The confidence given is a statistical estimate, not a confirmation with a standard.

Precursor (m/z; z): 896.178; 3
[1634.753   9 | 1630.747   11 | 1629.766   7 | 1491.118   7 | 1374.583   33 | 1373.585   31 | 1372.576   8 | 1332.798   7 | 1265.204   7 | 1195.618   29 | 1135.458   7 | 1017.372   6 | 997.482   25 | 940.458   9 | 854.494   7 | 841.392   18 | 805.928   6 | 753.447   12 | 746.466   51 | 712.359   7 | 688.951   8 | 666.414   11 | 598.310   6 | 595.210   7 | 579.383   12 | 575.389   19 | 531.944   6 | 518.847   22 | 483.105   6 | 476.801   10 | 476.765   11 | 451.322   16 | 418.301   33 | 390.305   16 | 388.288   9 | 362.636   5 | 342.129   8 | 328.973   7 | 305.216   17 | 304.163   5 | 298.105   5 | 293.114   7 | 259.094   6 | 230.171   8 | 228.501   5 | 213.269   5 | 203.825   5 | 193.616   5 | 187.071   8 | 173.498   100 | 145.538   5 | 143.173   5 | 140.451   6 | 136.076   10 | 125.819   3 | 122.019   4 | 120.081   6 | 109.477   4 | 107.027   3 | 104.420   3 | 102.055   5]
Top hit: [TMTpro]-K[TMTpro]WLLLNDPEDTSSGAK[TMTpro]
Assignment confidence: secure
Formula: C102[13C]21H199N23[15N]6O36
Backbone bonds with an ion: 9 of 15
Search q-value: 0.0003
From protein: Myoferlin (Myof, Q69ZN7)
Protein positions: 298-313
Protein's organism: Mus musculus
Ion assignments: 746.466 (b7^2), 1195.618 (y9), 518.847 (b3^2), 575.389 (b4^2), 305.216 (tag ion), 451.322 (y1), 753.447 (y5), 579.383 (y3), 666.414 (y4), 688.951 (b6^2), 342.129 (internal DPE), 854.494 (y6), 598.310 (y9^2), 102.055 (imm E)

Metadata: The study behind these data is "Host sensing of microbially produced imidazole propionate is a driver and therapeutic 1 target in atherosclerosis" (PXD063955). Sample species: Mus musculus. Cleaved with trypsin. Spectra were acquired by HCD fragmentation; the instrument was Orbitrap Fusion.